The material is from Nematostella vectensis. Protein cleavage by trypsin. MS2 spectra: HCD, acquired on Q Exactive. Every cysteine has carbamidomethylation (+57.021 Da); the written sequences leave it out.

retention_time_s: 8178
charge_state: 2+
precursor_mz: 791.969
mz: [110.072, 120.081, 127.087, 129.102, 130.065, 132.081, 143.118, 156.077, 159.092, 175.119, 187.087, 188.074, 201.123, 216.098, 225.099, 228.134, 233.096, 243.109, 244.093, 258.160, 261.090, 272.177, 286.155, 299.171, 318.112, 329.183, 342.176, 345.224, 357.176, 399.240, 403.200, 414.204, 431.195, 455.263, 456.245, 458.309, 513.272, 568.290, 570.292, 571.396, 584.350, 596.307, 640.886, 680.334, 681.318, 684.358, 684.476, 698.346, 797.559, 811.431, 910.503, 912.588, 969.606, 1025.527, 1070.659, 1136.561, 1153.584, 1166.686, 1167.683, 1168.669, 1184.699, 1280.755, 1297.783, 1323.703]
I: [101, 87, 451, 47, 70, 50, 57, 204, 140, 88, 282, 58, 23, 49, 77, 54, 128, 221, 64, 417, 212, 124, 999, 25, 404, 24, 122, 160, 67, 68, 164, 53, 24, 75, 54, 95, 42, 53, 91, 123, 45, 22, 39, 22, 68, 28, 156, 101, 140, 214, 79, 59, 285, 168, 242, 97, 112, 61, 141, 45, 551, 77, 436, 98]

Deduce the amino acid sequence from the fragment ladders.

Precursor at m/z 791.969 and 2+, hence neutral mass 1581.923 Da.

The y ladder begins at 19.018 (water plus a proton) and is read from the C-terminus:
y1 175.119: +156.101 = R
y3 345.224: +170.105 = a gap consistent with A + V, or G + L/I
y4 458.309: +113.085 = L/I
y5 571.396: +113.087 = L/I
y6 684.476: +113.080 = L/I
y7 797.559: +113.083 = L/I
y8 912.588: +115.029 = D
y9 969.606: +57.018 = G
y10 1070.659: +101.053 = T
y11 1184.699: +114.040 = N
y12 1297.783: +113.084 = L/I
Taking the last y ion from MH+ leaves 285.15 = a gap consistent with E + R, or V + W

b series, read from the N-terminus, starting from a proton (1.007):
b2 286.155: +285.148 = a gap consistent with E + R, or V + W
b3 399.240: +113.085 = L/I

Sequence with mass gaps: <gap 285.148>LNTGDLLLL<gap 170.105>R. Each L may be isoleucine.

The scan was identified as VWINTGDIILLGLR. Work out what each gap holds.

Gap 285.148 -> VW (285.148)
Gap 170.105 -> GL (170.106)
Total: 1581.924 Da calculated, 1581.923 Da from the precursor.

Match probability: 99%
Interpreted peaks: 159.092 -> immonium W, 175.119 -> y1, 216.098 -> int. NT, 228.134 -> int. IN, 258.160 -> a2, 286.155 -> b2, 329.183 -> int. INT, 345.224 -> y3, 399.240 -> b3, 458.309 -> y4, 571.396 -> y5, 640.886 -> y12-NH3 2+, 684.476 -> y6, 797.559 -> y7, 912.588 -> y8, 969.606 -> y9, 1070.659 -> y10, 1166.686 -> y11-H2O, 1167.683 -> y11-NH3, 1184.699 -> y11, 1280.755 -> y12-NH3, 1297.783 -> y12